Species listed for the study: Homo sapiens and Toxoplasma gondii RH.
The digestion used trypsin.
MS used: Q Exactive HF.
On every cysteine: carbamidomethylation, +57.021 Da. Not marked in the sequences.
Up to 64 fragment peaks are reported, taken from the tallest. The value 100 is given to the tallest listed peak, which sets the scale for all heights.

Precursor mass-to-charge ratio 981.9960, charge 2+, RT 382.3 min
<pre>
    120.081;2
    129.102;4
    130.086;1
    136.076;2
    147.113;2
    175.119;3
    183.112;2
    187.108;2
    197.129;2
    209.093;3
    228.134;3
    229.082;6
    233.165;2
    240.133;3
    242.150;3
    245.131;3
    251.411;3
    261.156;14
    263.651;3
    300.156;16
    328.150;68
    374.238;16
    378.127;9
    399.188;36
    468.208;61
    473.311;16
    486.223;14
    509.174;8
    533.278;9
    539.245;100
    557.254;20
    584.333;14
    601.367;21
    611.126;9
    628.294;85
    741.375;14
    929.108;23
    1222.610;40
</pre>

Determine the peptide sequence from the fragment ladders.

The neutral mass calculated from the precursor m/z 981.9960 and charge 2+ is 1961.977 Da.

y ions in order from the C-terminus, measured from water plus a proton (19.018):
y1 147.113: +128.095 = K
y2 261.156: +114.043 = N
y3 374.238: +113.082 = L/I
y4 473.311: +99.073 = V
y5 601.367: +128.056 = Q
y(n) 1222.610: +621.243 = unidentified residues
MH+ exceeds the last y ion by 740.37, corresponding to unidentified residues

Start at 1.007 (a proton) and follow the b series from the N-terminus:
b2 229.082: +228.075 = a gap that fits M + P, or N + N (order open)
b3 328.150: +99.068 = V
b4 399.188: +71.038 = A
b5 486.223: +87.035 = S
b6 557.254: +71.031 = A
b7 628.294: +71.040 = A
b8 741.375: +113.081 = L/I

Putting the steps together: <gap 228.075>VASAAL<gap 621.243>QVLNK. This is not a full sequence. L = Leu or Ile.

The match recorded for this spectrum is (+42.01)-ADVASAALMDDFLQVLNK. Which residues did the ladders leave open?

(+42.01)-AD accounts for the 228.075 gap (calc. 228.075).
MDDFL accounts for the 621.243 gap (calc. 621.247).
The whole peptide comes to 1961.977 Da, against 1961.977 measured.

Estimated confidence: 99%
Annotated peaks:
* 120.081 = imm(F)
* 129.102 = y_1-18
* 130.086 = y_1-17
* 147.113 = y_1
* 228.134 = internal QV
* 229.082 = b_2
* 242.150 = internal LQ
* 245.131 = internal LM
* 261.156 = y_2
* 300.156 = a_3
* 328.150 = b_3
* 374.238 = y_3
* 378.127 = internal DDF
* 399.188 = b_4
* 468.208 = b_5-18
* 473.311 = y_4
* 486.223 = b_5
* 539.245 = b_6-18
* 557.254 = b_6
* 584.333 = y_5-17
* 601.367 = y_5
* 628.294 = b_7
* 741.375 = b_8
* 1222.610 = y_10